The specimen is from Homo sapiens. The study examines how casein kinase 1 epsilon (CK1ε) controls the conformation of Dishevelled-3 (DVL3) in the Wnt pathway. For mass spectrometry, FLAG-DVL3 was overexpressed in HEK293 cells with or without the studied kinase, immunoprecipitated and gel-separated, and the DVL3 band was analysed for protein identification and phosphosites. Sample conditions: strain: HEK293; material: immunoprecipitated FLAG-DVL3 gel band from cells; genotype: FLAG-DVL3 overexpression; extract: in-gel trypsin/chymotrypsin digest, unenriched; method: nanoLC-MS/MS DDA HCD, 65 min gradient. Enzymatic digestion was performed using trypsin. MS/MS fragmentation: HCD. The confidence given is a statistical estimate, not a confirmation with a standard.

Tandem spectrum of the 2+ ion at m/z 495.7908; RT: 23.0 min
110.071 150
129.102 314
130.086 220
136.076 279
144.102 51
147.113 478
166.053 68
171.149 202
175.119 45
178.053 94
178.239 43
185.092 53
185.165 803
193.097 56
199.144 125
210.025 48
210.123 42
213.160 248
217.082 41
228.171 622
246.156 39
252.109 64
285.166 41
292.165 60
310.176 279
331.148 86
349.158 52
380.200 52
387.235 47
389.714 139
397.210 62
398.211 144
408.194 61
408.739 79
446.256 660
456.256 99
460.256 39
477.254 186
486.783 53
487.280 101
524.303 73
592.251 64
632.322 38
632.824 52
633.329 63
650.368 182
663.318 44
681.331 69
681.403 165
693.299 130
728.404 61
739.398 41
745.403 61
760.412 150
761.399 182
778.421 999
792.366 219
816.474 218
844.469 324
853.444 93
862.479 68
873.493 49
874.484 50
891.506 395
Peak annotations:
y1: 147.113
y2: 310.176
y3: 397.210
y5: 650.368
y6: 778.421
y6++: 389.714
y7: 891.506
y7++: 446.256
b2: 213.160
b6: 681.403
b7: 844.469
y1-H2O: 129.102
y1-NH3: 130.086
y2-H2O: 292.165
y5-NH3: 633.329
y6-H2O: 760.412
y6-NH3: 761.399
y7-H2O: 873.493
y7-NH3: 874.484
a2: 185.165
a7: 816.474
p-H2O++: 486.783
p-NH3++: 487.280
int. PS: 185.092
int. QR: 285.166
Imm-Y: 136.076
Leading candidate: VLQRPSYK (confidence 99%)
Modifications: none | Elemental formula: C45H75N13O12 | Bond coverage: 6 of 7 | Precursor neutral mass: 989.567 Da | Termini: one end was not made by the enzyme | Order taken from the database: R4-P5